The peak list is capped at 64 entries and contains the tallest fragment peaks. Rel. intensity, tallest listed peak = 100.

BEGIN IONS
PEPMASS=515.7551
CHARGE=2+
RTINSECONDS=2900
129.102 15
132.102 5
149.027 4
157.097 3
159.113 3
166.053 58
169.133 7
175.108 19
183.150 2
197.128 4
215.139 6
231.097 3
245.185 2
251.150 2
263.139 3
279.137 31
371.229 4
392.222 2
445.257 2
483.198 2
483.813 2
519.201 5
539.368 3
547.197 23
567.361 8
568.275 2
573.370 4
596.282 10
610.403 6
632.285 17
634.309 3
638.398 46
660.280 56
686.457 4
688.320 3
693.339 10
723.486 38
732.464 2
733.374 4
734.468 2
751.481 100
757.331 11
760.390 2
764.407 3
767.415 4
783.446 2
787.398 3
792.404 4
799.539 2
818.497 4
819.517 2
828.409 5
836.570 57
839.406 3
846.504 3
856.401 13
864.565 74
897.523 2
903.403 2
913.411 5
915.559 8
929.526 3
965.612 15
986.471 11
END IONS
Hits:
1. M[Oxidation]FDHIPVGV | almost certain
Source protein: RNA-splicing ligase RtcB homolog (RTCB, Q9Y3I0)
Protein positions: 147-155
Protein's organism: Homo sapiens
Observed mass: 1029.496 Da
Order not fixed by the main ion series: M1-H4, G8-V9
Annotation:
| m/z | ion |
|---|---|
| 157.10 | y2-H2O |
| 175.11 | y2 |
| 371.23 | y4 |
| 483.20 | b4-CH4SO |
| 519.20 | a4 |
| 547.20 | b4 |
| 596.28 | b5-CH4SO |
| 632.29 | a5 |
| 660.28 | b5 |
| 693.34 | b6-CH4SO |
| 757.33 | b6 |
| 792.40 | b7-CH4SO |
| 828.41 | a7 |
| 856.40 | b7 |
Probably mixed in: RPITVALLM[Oxidation]/2 at m/z 515.31, with y1 166.05, y2 279.14, y3 392.22, b5 567.36, b6 638.40, b7 751.48, b8 864.57

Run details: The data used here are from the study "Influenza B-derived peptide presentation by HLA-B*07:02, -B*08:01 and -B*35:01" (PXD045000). organism=Homo sapiens. Protease treatment was omitted before the peptides were measured. MS/MS acquired on Q Exactive.